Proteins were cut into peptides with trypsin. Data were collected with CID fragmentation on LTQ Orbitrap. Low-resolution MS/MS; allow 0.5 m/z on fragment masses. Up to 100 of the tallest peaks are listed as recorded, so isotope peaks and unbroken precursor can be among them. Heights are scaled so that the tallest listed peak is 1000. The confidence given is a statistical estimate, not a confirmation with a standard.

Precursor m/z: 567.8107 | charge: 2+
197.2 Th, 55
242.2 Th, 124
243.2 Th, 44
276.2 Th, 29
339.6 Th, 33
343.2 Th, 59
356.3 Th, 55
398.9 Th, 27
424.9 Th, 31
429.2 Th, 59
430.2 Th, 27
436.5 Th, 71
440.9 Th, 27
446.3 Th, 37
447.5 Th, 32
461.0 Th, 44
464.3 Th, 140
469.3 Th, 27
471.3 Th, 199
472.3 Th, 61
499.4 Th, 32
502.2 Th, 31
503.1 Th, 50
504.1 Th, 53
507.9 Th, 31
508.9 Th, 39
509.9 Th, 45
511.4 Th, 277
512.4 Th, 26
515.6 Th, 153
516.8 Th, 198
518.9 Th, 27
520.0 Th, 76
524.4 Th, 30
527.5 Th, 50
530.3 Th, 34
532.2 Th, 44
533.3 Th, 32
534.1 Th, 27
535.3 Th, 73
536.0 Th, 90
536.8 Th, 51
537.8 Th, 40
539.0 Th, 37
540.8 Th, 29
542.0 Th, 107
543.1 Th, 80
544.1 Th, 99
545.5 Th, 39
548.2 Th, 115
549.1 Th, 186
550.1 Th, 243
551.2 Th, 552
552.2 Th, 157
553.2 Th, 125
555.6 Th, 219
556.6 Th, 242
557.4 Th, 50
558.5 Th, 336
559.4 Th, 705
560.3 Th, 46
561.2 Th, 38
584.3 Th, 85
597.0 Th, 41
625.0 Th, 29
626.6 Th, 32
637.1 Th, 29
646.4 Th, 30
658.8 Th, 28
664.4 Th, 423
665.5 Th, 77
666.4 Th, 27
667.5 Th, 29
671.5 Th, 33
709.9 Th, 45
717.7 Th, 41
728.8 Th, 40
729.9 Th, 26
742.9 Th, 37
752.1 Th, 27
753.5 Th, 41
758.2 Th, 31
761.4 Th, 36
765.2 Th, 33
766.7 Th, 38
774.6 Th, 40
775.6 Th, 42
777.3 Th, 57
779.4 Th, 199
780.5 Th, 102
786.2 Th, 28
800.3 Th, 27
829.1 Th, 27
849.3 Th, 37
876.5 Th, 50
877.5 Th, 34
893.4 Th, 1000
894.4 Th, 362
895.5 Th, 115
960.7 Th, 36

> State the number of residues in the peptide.
10 residues in total.

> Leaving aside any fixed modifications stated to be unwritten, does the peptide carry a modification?
No reportable modification.

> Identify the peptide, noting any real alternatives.
LKNDISSTTR
Estimated confidence: 0.99
Close rivals: none found

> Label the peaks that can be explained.
242.2 b2, 356.3 b3, 446.3 y4-H2O, 464.3 y4, 471.3 b4, 472.3 b4 iso1, 511.4 y9++, 551.2 y5, 552.2 y5 iso1, 558.5 prec-H2O++, 584.3 b5, 664.4 y6, 665.5 y6 iso1, 761.4 y7-H2O, 779.4 y7, 780.5 y7 iso1, 893.4 y8, 894.4 y8 iso1

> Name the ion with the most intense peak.
At m/z 893.4: y8, corresponding to the last 8 residues (NDISSTTR), charge 1+.

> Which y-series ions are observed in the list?
y4, y5, y6, y7, y8 and y9.